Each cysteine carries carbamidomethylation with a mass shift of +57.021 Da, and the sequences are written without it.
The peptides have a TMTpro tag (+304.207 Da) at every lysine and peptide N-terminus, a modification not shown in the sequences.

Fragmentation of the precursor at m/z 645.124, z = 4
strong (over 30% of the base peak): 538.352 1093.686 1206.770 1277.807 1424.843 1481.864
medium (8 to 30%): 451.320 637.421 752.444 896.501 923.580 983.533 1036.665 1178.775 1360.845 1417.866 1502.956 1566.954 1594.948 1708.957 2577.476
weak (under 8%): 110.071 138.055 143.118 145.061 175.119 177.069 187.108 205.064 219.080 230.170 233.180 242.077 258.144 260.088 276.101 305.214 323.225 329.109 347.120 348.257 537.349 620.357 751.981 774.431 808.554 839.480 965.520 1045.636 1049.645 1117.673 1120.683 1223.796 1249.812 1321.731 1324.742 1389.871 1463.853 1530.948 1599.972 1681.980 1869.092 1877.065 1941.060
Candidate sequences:
  KADIGIAM(+15.99)GISGSDVSK (99%)
Mods: oxidation on M8 | Calculated mass: 2576.4665 Da | Intensity explained: 88% | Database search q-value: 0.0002 | From protein: Sodium/potassium-transporting ATPase subunit alpha-2 (Atp1a2, P06686) | Location: 724-740 | Species: Rattus norvegicus | Precursor neutral mass: 2576.467 Da
Peak assignments: y1 451.320, y2 538.352, y3 637.421, y4 752.444, y5 839.480, y6 896.501, y7 983.533, b2 808.554, b3 923.580, b4 1036.665, b5 1093.686, b6 1206.770, b7 1277.807, b8 1424.843, b9 1481.864, b10 1594.948, b11 1681.980, b14 1941.060, y7-H2O 965.520, b8-CH4SO 1360.845, b9-CH4SO 1417.866, b9-H2O 1463.853, b10-CH4SO 1530.948, b14-CH4SO 1877.065, a6 1178.775, a7 1249.812, a10 1566.954, parent 2577.476, int(SG) 145.061, int(M(+15.99)G-CO) 177.069, int(VS) 187.108, int(M(+15.99)G) 205.064, int(AM(+15.99)) 219.080, int(GSD-H2O) 242.077, int(GIS) 258.144, int(GSD) 260.088, int(AM(+15.99)G) 276.101, int(SGSD) 347.120, intact tag 305.214

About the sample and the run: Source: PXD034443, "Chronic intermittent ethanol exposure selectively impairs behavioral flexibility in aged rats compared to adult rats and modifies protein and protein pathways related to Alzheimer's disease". The analysed material came from Rattus norvegicus. Sample details: material: hippocampus; time: aged (70 weeks old at start); tmt mix: ethanol gavage and water gavage rats; fraction: 12. Protease: trypsin. MS used: Q Exactive HF.